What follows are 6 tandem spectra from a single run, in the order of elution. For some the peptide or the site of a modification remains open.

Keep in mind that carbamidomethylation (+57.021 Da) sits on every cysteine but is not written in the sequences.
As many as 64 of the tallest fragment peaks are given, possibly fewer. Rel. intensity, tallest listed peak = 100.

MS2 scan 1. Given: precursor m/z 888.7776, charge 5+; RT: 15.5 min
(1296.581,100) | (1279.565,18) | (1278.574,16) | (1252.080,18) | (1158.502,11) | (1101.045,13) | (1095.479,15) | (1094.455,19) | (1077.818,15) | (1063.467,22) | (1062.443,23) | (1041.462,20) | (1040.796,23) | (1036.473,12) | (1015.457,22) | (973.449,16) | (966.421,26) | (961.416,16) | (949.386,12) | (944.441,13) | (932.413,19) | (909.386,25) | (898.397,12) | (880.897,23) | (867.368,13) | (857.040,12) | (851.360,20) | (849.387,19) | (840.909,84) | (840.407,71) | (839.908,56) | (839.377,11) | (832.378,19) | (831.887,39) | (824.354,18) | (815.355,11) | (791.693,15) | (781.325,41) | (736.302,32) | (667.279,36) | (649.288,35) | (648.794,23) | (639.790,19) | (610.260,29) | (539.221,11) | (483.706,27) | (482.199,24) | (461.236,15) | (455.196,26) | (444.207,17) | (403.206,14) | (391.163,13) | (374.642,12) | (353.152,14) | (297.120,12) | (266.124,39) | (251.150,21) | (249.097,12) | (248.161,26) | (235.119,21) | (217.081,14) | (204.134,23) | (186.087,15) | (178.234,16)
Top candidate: HQSEQGNQGQES[Phospho]DSEAEGEDKAAGSKEHIPHTEQQDQEGK [40%] / HQSEQGNQGQESDS[Phospho]EAEGEDKAAGSKEHIPHTEQQDQEGK [30%] / HQSEQGNQGQESDSEAEGEDKAAGS[Phospho]KEHIPHTEQQDQEGK [20%]
Fragment ions, taking the likeliest candidate:
int(QG)	186.087
y2+	204.134
int(SE)	217.081
int(PH)	235.119
b2-NH3+	249.097
int(HI)	251.150
b2+	266.124
b5-NH3++	297.120
b3+	353.152
b7++	391.163
y4-NH3+	444.207
b8++	455.196
y4+	461.236
b4+	482.199
b9++	483.706
b10-NH3++	539.221
b5+	610.260
y11-H2O++	639.790
y11++	648.794
b6+	667.279
b7+	781.325
y7-NH3+	815.355
y7+	832.378
y23+++	840.407
b8+	909.386
b9-NH3+	949.386
y8+	961.416
b9+	966.421
y19-H2O++	1036.473
b10+	1094.455
y20-NH3++	1101.045
y11-H2O+	1278.574
y11-NH3+	1279.565
y11+	1296.581

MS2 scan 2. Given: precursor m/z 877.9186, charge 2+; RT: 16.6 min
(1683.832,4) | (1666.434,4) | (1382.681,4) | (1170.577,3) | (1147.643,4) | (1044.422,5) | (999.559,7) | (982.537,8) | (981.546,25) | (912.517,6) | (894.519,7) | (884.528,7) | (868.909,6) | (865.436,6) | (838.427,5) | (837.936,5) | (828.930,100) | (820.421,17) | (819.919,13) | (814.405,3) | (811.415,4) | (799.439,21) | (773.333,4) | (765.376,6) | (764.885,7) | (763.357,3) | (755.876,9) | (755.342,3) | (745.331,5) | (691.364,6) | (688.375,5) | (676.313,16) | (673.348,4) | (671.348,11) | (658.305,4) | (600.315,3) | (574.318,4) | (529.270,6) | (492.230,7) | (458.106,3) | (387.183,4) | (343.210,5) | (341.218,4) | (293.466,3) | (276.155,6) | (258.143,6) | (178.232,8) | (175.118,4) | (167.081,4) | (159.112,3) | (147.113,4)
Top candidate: SVRGEAAKLS[Phospho]PSSEEK [85%] / SVRGEAAKLSPS[Phospho]SEEK [10%]
PTMs: phosphorylation on S10
Precursor mass error: -1.2 ppm
Share of listed intensity explained: 63%
Order not fixed by the main ion series: S1-R3, G4-E5, P11-S12, S13-E14
Fragment ions, taking the likeliest candidate:
y1+	147.113
a2+	159.112
y2-H2O+	258.143
y2+	276.155
b3+	343.210
y3-H2O+	387.183
y4+	492.230
b5+	529.270
b6+	600.315
y6-H2O+	658.305
b7+	671.348
y6+	676.313
b14-H3PO4++	691.364
y7-H3PO4+	745.331
b15-H3PO4++	755.876
b8+	799.439
p-H3PO4++	828.930
p-H2O++	868.909
a9+	884.528
b9-H2O+	894.519
b9+	912.517
b10-H3PO4+	981.546

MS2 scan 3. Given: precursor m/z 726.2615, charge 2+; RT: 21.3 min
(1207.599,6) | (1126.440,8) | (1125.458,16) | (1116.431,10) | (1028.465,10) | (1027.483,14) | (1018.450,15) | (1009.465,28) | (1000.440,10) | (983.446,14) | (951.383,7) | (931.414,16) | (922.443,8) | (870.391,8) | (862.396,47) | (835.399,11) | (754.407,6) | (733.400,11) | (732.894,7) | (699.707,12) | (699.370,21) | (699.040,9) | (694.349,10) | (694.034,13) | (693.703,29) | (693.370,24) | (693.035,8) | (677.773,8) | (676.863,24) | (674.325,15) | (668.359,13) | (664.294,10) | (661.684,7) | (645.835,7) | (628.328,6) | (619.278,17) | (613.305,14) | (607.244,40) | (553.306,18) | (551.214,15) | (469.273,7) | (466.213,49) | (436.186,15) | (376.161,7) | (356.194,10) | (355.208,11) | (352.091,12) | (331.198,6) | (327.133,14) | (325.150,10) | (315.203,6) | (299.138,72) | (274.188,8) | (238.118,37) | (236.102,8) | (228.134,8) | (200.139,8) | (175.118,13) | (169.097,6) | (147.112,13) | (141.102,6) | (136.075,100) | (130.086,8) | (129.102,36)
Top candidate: S[Phospho]APSS[Phospho]PTLDCEK [99%]
PTMs: phosphorylation on S1 and phosphorylation on S5
Precursor mass error: -0.3 ppm
Share of listed intensity explained: 32%
Order not fixed by the main ion series: S1-A2, S4-S5, P6-T7, C10-E11
Fragment ions:
y1-H2O+	129.102
y1-NH3+	130.086
y1+	147.112
b3-H3PO4+	238.118
b4-H3PO4+	325.150
int(PSS[Phospho])	352.091
y3+	436.186
y8-H3PO4++	466.213
y4+	551.214
y10++	607.244
y5+	664.294
y7+	862.396
y8-H3PO4+	931.414
y9-H3PO4+	1018.450
y9+	1116.431

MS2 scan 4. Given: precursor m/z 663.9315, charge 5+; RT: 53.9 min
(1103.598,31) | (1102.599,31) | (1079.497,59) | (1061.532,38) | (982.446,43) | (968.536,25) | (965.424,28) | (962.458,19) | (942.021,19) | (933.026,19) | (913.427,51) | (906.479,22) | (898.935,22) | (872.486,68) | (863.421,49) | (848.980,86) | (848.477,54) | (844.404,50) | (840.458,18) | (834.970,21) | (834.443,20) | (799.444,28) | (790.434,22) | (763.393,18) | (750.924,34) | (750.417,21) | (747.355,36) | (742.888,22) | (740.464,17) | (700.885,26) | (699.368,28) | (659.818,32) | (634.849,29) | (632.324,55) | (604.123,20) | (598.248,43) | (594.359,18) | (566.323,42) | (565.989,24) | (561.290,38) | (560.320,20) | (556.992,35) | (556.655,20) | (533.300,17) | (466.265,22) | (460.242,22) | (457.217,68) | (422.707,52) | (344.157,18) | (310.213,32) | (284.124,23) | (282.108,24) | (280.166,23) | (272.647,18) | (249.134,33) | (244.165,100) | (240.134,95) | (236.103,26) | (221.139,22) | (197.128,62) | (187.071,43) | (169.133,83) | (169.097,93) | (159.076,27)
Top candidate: ADPVLLNNHSNLKPAPTVPAAPSS[Phospho]PDATSEPK [85%]
PTMs: phosphorylation on S24
Precursor mass error: +0.8 ppm
Share of listed intensity explained: 35%
Order not fixed by the main ion series: A1-D2, V4-S10, N11-A21, P22-S24, S29-E30, P31-K32
Fragment ions:
a2+	159.076
b2+	187.071
int(PAA)	240.134
y2+	244.165
b3+	284.124
int(PVL)	310.213
y8++	422.707
y9-H3PO4++	457.217
y4+	460.242
int(PAPTV)	466.265
y5+	561.290
y11++	598.248
y6+	632.324
y7+	747.355
y8+	844.404
y9-H3PO4+	913.427
b10+	1061.532

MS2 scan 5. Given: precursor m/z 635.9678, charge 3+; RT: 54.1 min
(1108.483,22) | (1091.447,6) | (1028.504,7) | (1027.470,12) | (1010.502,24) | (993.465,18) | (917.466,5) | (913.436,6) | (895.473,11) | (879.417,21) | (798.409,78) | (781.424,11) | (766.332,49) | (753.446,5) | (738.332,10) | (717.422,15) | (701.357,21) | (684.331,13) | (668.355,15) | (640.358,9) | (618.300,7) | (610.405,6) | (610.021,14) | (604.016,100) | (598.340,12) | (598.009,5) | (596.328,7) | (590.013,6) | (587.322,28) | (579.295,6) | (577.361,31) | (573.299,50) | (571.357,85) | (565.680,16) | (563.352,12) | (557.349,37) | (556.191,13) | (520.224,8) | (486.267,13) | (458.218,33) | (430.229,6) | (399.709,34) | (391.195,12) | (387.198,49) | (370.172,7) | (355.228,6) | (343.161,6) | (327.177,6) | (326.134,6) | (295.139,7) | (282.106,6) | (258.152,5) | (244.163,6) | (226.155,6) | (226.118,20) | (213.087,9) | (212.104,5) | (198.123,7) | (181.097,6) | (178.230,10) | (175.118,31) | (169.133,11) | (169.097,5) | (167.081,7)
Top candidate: RTS[Phospho]MPLLNDPQSVPDR [75%] / RT[Phospho]SMPLLNDPQSVPDR [25%]
Fragment ions, taking the likeliest candidate:
y1+	175.118
int(PQ-CO)	198.123
int(DP)	213.087
int(PQ)	226.118
b3-H3PO4+	327.177
int(LND)	343.161
y3-NH3+	370.172
y3+	387.198
y7-NH3++	391.195
y7++	399.709
b4-H3PO4+	458.218
y4+	486.267
b4+	556.191
y5+	573.299
b6-H3PO4+	668.355
y6-NH3+	684.331
y6+	701.357
a6+	738.332
b6+	766.332
y7+	798.409
b7+	879.417
b8-H3PO4+	895.473
y8+	913.436
b8+	993.465
b9-H3PO4+	1010.502
y9+	1027.470
b9+	1108.483

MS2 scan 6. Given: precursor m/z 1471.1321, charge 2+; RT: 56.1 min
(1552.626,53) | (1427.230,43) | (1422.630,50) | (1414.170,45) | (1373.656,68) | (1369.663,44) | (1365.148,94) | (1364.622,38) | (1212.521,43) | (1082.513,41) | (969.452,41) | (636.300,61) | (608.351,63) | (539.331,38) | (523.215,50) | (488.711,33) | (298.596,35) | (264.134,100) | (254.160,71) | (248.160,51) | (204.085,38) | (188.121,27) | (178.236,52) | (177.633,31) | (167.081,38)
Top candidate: RPVSVS[Phospho]PSS[Phospho]SQEISENQYAVICSEK [20%] / RPVSVS[Phospho]PSSS[Phospho]QEISENQYAVICSEK [20%] / RPVSVS[Phospho]PS[Phospho]SSQEISENQYAVICSEK [15%] / RPVSVS[Phospho]PSSSQEIS[Phospho]ENQYAVICSEK [15%]
Fragment ions, taking the likeliest candidate:
b2+	254.160
y4+	523.215
b5+	539.331
b6-H3PO4+	608.351
y5+	636.300
y8+	969.452

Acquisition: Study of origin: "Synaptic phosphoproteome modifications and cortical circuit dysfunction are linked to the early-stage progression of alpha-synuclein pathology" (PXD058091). The sample comes from Mus musculus. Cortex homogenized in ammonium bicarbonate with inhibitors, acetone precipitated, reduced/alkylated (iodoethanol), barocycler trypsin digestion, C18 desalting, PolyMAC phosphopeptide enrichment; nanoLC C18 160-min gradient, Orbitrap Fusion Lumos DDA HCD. The sample: strain: C57; material: sensorimotor cortex homogenate; treatment: alpha-synuclein preformed fibrils; time: 3 months post-injection; extract: phosphopeptide enrichment (PolyMAC). The digestion used trypsin. Mass spectrometer Orbitrap Fusion Lumos, fragmentation HCD.